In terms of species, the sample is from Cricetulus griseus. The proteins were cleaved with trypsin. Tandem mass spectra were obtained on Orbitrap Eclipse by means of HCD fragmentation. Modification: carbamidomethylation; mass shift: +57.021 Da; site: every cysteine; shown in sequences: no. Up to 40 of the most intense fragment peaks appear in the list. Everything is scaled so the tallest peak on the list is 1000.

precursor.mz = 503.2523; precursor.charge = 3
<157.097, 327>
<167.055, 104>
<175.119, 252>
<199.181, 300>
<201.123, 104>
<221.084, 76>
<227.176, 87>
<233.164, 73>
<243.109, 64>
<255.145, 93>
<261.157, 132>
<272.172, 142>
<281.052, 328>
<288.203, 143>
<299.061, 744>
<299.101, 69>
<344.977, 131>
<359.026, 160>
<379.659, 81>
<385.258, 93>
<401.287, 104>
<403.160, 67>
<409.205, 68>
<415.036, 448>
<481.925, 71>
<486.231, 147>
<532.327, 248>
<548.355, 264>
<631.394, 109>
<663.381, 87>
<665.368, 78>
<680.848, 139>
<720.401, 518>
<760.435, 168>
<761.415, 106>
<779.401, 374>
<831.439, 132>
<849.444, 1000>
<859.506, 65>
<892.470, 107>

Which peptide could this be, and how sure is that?
M(+15.99)DEEKVEVFLPR (confident, 99%)

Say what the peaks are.
| m/z | ion |
|---|---|
| 175.12 | y_1 |
| 255.15 | y_2-NH3 |
| 272.17 | y_2 |
| 385.26 | y_3 |
| 481.93 | p-CH4SO³⁺ |
| 532.33 | y_4 |
| 631.39 | y_5 |
| 760.44 | y_6 |
| 859.51 | y_7 |

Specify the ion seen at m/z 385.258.
m/z 385.258 is y_3: the last 3 residues (LPR), charge 1+.